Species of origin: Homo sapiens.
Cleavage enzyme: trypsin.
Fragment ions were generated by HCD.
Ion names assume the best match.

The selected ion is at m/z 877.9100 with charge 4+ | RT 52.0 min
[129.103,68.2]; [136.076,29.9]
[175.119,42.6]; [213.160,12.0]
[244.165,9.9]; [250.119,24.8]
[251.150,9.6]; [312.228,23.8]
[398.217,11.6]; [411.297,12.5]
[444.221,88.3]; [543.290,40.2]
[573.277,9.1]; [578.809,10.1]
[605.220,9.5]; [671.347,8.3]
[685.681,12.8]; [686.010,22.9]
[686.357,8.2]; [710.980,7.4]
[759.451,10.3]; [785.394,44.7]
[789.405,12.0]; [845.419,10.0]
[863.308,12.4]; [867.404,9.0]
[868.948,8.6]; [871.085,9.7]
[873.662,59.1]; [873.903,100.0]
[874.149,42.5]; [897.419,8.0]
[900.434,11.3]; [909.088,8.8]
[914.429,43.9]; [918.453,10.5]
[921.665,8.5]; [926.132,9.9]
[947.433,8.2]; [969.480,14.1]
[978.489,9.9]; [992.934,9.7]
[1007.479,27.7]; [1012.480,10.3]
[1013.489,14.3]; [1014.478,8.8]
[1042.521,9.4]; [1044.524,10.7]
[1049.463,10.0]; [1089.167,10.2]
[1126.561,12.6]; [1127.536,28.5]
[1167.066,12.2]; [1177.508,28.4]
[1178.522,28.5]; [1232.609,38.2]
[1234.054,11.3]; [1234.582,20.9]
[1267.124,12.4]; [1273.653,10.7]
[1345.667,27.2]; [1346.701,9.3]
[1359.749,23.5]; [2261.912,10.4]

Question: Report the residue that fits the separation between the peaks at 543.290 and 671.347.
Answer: The match is glutamine (Q): gap 128.057, residue mass 128.059.

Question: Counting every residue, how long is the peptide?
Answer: 29 amino acid residues.

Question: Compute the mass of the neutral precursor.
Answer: Using (m/z − 1.00728) × 4, the mass is 3507.611 Da.

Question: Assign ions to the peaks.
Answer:
- y1 +R, 175.119
- y4 +PGD, 444.221
- y5 +V, 543.290
- y6 +Q, 671.347
- y7 +N, 785.394
- y8 +E, 914.429
- y9 +K, 1042.521
- y17+++, 685.681
- y19++ +YD, 1167.066
- y21++ +SI, 1267.124
- y27+++, 1089.167
- b5, 605.220
- b7 +EE, 863.308
- b19++, 1177.508
- b20++ +L, 1234.054
- y8-NH3, 897.419
- p-NH3++++, 873.662
- Y immonium, 136.076
- y17+++ M+1, 686.010

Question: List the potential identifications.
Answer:
* KDDMDEEISIYDGRWEIEELKENQVPGDR	99%

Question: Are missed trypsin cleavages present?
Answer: 3 skipped, after K1, R14 and K21.